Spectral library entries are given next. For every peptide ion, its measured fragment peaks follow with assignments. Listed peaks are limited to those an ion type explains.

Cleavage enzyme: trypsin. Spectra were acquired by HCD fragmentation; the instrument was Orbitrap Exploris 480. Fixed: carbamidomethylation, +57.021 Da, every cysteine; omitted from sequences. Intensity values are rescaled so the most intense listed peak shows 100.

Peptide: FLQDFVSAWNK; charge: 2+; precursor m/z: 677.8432
  Peak: 120.081, Intensity: 100 F immonium
  Peak: 129.102, Intensity: 16 y1-H2O
  Peak: 130.086, Intensity: 4 y1-NH3
  Peak: 147.113, Intensity: 9 y1
  Peak: 159.092, Intensity: 10 W immonium
  Peak: 233.165, Intensity: 90 a2
  Peak: 235.107, Intensity: 3 internal-DF-CO
  Peak: 242.150, Intensity: 8 internal-LQ
  Peak: 244.093, Intensity: 15 internal-QD
  Peak: 244.129, Intensity: 7 y2-NH3
  Peak: 261.158, Intensity: 37 b2
  Peak: 263.103, Intensity: 5 internal-DF
  Peak: 301.130, Intensity: 5 internal-WN
  Peak: 345.157, Intensity: 4 internal-SAW
  Peak: 357.177, Intensity: 6 internal-LQD
  Peak: 362.171, Intensity: 4 internal-DFV
  Peak: 389.218, Intensity: 5 b3
  Peak: 391.161, Intensity: 9 internal-QDF
  Peak: 430.207, Intensity: 4 y3-NH3
  Peak: 447.235, Intensity: 26 y3
  Peak: 490.230, Intensity: 3 internal-QDFV
  Peak: 504.245, Intensity: 7 b4
  Peak: 518.271, Intensity: 18 y4
  Peak: 538.761, Intensity: 20 y9-H2O 2+
  Peak: 605.303, Intensity: 55 y5
  Peak: 704.372, Intensity: 25 y6
  Peak: 851.440, Intensity: 23 y7
  Peak: 949.435, Intensity: 3 y8-NH3
  Peak: 966.467, Intensity: 38 y8
  Peak: 1076.516, Intensity: 5 b9-H2O
  Peak: 1077.500, Intensity: 22 b9-NH3
  Peak: 1094.526, Intensity: 28 b9
  Peak: 1207.612, Intensity: 4 y10
Confidence in the match: 99%

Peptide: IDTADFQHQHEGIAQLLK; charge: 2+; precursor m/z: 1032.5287
  Peak: 110.071, Intensity: 8 H immonium
  Peak: 129.102, Intensity: 17 y1-H2O
  Peak: 130.086, Intensity: 8 y1-NH3
  Peak: 147.113, Intensity: 22 y1
  Peak: 200.103, Intensity: 10 internal-AQ
  Peak: 229.118, Intensity: 13 b2
  Peak: 260.197, Intensity: 25 y2
  Peak: 288.119, Intensity: 11 internal-DTA
  Peak: 313.187, Intensity: 11 internal-IAQ
  Peak: 330.166, Intensity: 11 b3
  Peak: 373.281, Intensity: 27 y3
  Peak: 403.146, Intensity: 9 internal-DTAD
  Peak: 484.312, Intensity: 9 y4-NH3
  Peak: 498.219, Intensity: 8 b5-H2O
  Peak: 501.339, Intensity: 17 y4
  Peak: 516.230, Intensity: 17 b5
  Peak: 572.376, Intensity: 32 y5
  Peak: 637.357, Intensity: 9 y11 2+
  Peak: 663.298, Intensity: 8 b6
  Peak: 690.302, Intensity: 37 b12 2+
  Peak: 742.481, Intensity: 27 y7
  Peak: 746.844, Intensity: 31 b13 2+
  Peak: 774.918, Intensity: 26 y13 2+
  Peak: 782.362, Intensity: 51 b14 2+
  Peak: 837.386, Intensity: 11 b15-H2O 2+
  Peak: 837.883, Intensity: 15 b15-NH3 2+
  Peak: 846.391, Intensity: 100 b15 2+
  Peak: 867.948, Intensity: 7 y15 2+
  Peak: 871.523, Intensity: 19 y8
  Peak: 894.427, Intensity: 10 b16-NH3 2+
  Peak: 900.419, Intensity: 11 a8
  Peak: 901.426, Intensity: 12 a8 isotope
  Peak: 902.933, Intensity: 47 b16 2+
  Peak: 918.473, Intensity: 33 y16 2+
  Peak: 928.415, Intensity: 21 b8
  Peak: 959.476, Intensity: 13 b17 2+
  Peak: 975.986, Intensity: 8 y17 2+
  Peak: 1008.583, Intensity: 42 y9
  Peak: 1023.523, Intensity: 14 prec-H2O 2+
  Peak: 1024.021, Intensity: 26 prec-NH3 2+
  Peak: 1056.473, Intensity: 24 b9
  Peak: 1119.619, Intensity: 15 y10-NH3
  Peak: 1136.641, Intensity: 19 y10
  Peak: 1193.532, Intensity: 15 b10
  Peak: 1273.701, Intensity: 37 y11
  Peak: 1322.575, Intensity: 17 b11
  Peak: 1379.599, Intensity: 11 b12
  Peak: 1384.735, Intensity: 8 y12-NH3
  Peak: 1401.757, Intensity: 9 y12
  Peak: 1464.685, Intensity: 7 a13
  Peak: 1492.680, Intensity: 15 b13
  Peak: 1563.718, Intensity: 14 b14
  Peak: 1691.775, Intensity: 9 b15
Confidence in the match: 99%

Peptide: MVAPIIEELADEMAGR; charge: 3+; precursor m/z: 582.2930
  Peak: 141.102, Intensity: 3 internal-AP-CO
  Peak: 157.133, Intensity: 6 internal-LA-CO
  Peak: 158.092, Intensity: 4 y1-NH3
  Peak: 169.097, Intensity: 8 internal-AP
  Peak: 175.119, Intensity: 14 y1
  Peak: 183.149, Intensity: 23 internal-PI-CO
  Peak: 185.128, Intensity: 5 internal-LA
  Peak: 187.071, Intensity: 8 internal-AD
  Peak: 203.121, Intensity: 42 a2
  Peak: 211.144, Intensity: 25 internal-PI
  Peak: 215.114, Intensity: 4 y2-NH3
  Peak: 215.140, Intensity: 8 internal-IE-CO
  Peak: 217.082, Intensity: 3 internal-DE-CO
  Peak: 231.116, Intensity: 25 b2
  Peak: 232.141, Intensity: 16 y2
  Peak: 241.083, Intensity: 8 internal-EE-H2O
  Peak: 243.134, Intensity: 10 internal-IE
  Peak: 245.077, Intensity: 9 internal-DE
  Peak: 259.093, Intensity: 14 internal-EE
  Peak: 282.181, Intensity: 13 internal-API
  Peak: 286.152, Intensity: 6 y3-NH3
  Peak: 300.155, Intensity: 3 internal-LAD
  Peak: 302.153, Intensity: 13 b3
  Peak: 303.178, Intensity: 26 y3
  Peak: 316.114, Intensity: 7 internal-ADE
  Peak: 324.228, Intensity: 16 internal-PII
  Peak: 372.176, Intensity: 9 internal-IEE
  Peak: 376.117, Intensity: 4 internal-DEM
  Peak: 381.249, Intensity: 3 internal-VAPI
  Peak: 395.266, Intensity: 7 internal-APII
  Peak: 399.207, Intensity: 7 b4
  Peak: 434.218, Intensity: 41 y4
  Peak: 453.271, Intensity: 18 internal-PIIE
  Peak: 484.294, Intensity: 9 a5
  Peak: 512.290, Intensity: 27 b5
  Peak: 545.249, Intensity: 10 y5-H2O
  Peak: 563.260, Intensity: 60 y5
  Peak: 625.374, Intensity: 22 b6
  Peak: 660.276, Intensity: 5 y6-H2O
  Peak: 678.287, Intensity: 97 y6
  Peak: 695.397, Intensity: 4 internal-PIIEEL
  Peak: 713.354, Intensity: 4 y13-H2O 2+
  Peak: 731.311, Intensity: 4 y7-H2O
  Peak: 749.324, Intensity: 100 y7
  Peak: 754.417, Intensity: 16 b7
  Peak: 862.407, Intensity: 26 y8
  Peak: 883.460, Intensity: 18 b8
  Peak: 973.439, Intensity: 5 y9-H2O
  Peak: 991.450, Intensity: 18 y9
  Peak: 1102.485, Intensity: 4 y10-H2O
  Peak: 1120.494, Intensity: 15 y10
  Peak: 1233.576, Intensity: 10 y11
Confidence in the match: 99%